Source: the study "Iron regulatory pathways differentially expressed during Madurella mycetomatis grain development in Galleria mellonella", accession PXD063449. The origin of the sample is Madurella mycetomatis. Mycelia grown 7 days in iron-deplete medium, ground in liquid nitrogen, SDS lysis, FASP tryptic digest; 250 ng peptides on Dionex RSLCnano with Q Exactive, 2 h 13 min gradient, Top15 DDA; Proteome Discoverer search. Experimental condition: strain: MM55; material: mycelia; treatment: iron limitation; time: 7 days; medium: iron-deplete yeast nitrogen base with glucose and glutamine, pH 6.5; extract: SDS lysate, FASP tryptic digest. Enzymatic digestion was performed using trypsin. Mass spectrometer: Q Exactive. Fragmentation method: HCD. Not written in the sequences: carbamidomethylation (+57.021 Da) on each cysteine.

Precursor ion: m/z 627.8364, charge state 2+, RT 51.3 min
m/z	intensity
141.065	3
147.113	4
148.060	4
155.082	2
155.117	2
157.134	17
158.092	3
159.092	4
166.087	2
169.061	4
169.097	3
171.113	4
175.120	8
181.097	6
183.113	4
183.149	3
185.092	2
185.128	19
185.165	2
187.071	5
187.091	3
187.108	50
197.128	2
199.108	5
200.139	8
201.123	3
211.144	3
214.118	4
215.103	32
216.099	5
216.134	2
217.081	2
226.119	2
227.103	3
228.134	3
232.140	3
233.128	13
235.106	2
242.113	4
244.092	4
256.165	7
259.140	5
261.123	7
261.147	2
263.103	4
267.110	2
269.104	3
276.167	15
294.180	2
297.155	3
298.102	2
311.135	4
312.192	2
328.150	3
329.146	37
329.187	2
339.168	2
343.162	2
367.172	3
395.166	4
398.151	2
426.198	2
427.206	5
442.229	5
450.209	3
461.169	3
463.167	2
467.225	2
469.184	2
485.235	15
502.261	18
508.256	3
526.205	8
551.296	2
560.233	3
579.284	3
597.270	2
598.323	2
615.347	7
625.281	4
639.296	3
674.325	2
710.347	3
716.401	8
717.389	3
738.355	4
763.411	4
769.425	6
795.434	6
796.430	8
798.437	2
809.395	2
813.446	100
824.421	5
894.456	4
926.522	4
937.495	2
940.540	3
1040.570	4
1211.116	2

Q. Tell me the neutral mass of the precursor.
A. 1253.658 Da [(m/z − 1.00728) × 2].

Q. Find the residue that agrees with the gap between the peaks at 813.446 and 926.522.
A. The gap comes to 113.076. The residue that fits is leucine or isoleucine (L/I), residue mass 113.084.

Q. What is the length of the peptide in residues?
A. 11 residues in total.

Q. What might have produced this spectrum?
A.
  DVNLPTLPETR (high, 99%)

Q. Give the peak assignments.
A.
* 158.092 = y1-NH3
* 171.113 = PT-CO internal
* 175.120 = y1
* 181.097 = PT-H2O internal
* 183.149 = LP-CO internal
* 187.108 = a2
* 199.108 = PT internal
* 200.139 = NL-CO internal
* 211.144 = LP internal
* 214.118 = VN internal
* 215.103 = b2
* 227.103 = PE internal
* 228.134 = NL internal
* 259.140 = y2-NH3
* 276.167 = y2
* 294.180 = LPT-H2O internal
* 311.135 = b3-H2O
* 312.192 = LPT internal
* 328.150 = PET internal
* 329.146 = b3
* 442.229 = b4
* 485.235 = y4-NH3
* 502.261 = y4
* 598.323 = y5-NH3
* 615.347 = y5
* 716.401 = y6
* 795.434 = y7-H2O
* 796.430 = y7-NH3
* 813.446 = y7
* 926.522 = y8
* 1040.570 = y9

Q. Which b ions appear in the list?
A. b2, b3 and b4.

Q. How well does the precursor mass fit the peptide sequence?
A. Calc. m/z 627.8381, error -2.6 ppm.